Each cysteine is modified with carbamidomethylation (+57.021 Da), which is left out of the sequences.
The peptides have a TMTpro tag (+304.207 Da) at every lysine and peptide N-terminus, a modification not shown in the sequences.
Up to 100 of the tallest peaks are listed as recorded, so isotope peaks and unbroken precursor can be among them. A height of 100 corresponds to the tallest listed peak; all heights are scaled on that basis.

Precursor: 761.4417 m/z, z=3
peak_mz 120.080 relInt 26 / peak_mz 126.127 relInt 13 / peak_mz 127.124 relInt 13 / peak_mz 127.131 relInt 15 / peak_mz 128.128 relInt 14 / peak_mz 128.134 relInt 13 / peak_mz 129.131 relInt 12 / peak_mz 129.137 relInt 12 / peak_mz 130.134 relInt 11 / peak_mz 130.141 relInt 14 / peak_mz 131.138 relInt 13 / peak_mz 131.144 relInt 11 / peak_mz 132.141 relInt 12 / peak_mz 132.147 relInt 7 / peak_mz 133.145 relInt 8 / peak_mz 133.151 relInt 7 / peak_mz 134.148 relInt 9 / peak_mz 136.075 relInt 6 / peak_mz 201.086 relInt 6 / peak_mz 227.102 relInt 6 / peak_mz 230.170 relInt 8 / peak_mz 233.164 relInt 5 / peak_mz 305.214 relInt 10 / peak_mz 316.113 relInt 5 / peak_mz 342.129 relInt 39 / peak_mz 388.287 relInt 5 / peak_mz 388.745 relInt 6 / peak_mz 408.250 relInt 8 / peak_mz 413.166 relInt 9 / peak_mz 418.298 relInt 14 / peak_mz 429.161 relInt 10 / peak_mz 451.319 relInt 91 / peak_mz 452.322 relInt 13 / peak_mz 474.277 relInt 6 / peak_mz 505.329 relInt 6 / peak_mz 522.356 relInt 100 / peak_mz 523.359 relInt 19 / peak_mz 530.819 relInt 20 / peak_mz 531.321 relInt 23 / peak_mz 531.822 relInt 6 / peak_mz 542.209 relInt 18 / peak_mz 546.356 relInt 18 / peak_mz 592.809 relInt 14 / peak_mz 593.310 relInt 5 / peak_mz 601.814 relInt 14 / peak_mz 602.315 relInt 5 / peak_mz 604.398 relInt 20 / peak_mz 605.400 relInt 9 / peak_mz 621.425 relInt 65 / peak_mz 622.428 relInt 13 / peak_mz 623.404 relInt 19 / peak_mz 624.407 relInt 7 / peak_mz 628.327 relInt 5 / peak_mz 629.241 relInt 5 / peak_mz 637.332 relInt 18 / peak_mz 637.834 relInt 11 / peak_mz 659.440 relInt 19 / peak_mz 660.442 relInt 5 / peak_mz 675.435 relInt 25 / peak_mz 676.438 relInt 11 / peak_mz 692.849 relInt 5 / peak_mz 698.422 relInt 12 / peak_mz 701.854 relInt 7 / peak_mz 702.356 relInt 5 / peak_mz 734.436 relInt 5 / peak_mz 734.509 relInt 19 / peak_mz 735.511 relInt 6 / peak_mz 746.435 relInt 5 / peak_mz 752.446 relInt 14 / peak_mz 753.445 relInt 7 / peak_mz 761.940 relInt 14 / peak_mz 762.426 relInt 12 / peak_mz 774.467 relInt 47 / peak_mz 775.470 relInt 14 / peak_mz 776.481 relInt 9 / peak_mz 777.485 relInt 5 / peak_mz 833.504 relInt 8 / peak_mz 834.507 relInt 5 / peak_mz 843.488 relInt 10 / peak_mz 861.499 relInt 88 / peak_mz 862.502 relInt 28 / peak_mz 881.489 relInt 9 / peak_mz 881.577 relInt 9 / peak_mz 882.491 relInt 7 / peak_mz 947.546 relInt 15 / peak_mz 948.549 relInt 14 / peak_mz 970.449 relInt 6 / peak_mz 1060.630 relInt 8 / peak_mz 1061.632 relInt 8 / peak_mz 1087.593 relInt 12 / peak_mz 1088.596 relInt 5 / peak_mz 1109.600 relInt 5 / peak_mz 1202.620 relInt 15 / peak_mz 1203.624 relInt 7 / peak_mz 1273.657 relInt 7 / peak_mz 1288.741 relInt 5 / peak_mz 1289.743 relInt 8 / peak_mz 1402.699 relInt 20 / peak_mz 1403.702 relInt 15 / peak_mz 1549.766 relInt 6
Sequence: SLVATGNLLDLEETAK
Confidence: 99%
Formula: C88[13C]14H174N20[15N]4O33 | Calculated monoisotopic mass: 2281.3026 Da | Mass error: +0.3 ppm | Share of listed intensity explained: 44% | Backbone bonds with an ion: 13 of 15 | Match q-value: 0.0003
Peaks accounted for:
* 522.356 = y2
* 451.319 = y1
* 675.435 = b4
* 604.398 = b3
* 523.359 = y2 13C
* 623.404 = y3
* 127.131 = reporter ion
* 947.546 = b7
* 948.549 = b7 13C
* 130.141 = reporter ion
* 752.446 = y4
* 128.128 = reporter ion
* 128.134 = reporter ion
* 452.322 = y1 13C
* 131.138 = reporter ion
* 126.127 = reporter ion
* 127.124 = reporter ion
* 129.131 = reporter ion
* 129.137 = reporter ion
* 132.141 = reporter ion
* 676.438 = b4 13C
* 131.144 = reporter ion
* 130.134 = reporter ion
* 305.214 = cleaved tag
* 134.148 = reporter ion
* 605.400 = b3 13C
* 881.489 = y5
* 133.145 = reporter ion
* 833.504 = b6
* 1289.743 = b10 13C
* 1061.632 = b8 13C
* 1060.630 = b8
* 624.407 = y3 13C
* 132.147 = reporter ion
* 133.151 = reporter ion
* 753.445 = y4 13C
* 882.491 = y5 13C
* 505.329 = b2
* 734.436 = y4-H2O
* 1288.741 = b10
* 1109.600 = y7
* 834.507 = b6 13C
Likely also present: LQLDSPEDAEFIVAK/3 at m/z 761.76, with b2 546.356, y3 621.425, b3 659.440, y4 734.509, b4 774.467, b5 861.499, y5 881.577, b7 1087.593, b8 1202.620, b9 1273.657, b10 1402.699, b11 1549.766

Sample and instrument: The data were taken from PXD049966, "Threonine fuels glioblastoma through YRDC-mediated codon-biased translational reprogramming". Organism(s): Homo sapiens. The study asks how threonine and the tRNA t6A-modifying enzyme YRDC support elevated translation in glioblastoma stem cells. Proteomes of patient-derived glioblastoma stem cells grown in control or threonine-altered medium were compared using multiplexed TMTpro labelling. Cell pellets lysed in NP-40 buffer with protease and phosphatase inhibitors; 50 µg protein trypsin-digested, TMTpro labelled, fractionated, and analysed on an Orbitrap Fusion Lumos with MS2 acquisition. Recorded for this sample: strain: GSC456; material: glioblastoma stem cells; health: glioblastoma; fraction: 04. The peptides come from proteins digested with trypsin. The peptide ions were fragmented by HCD; the mass spectrometer was Orbitrap Fusion Lumos.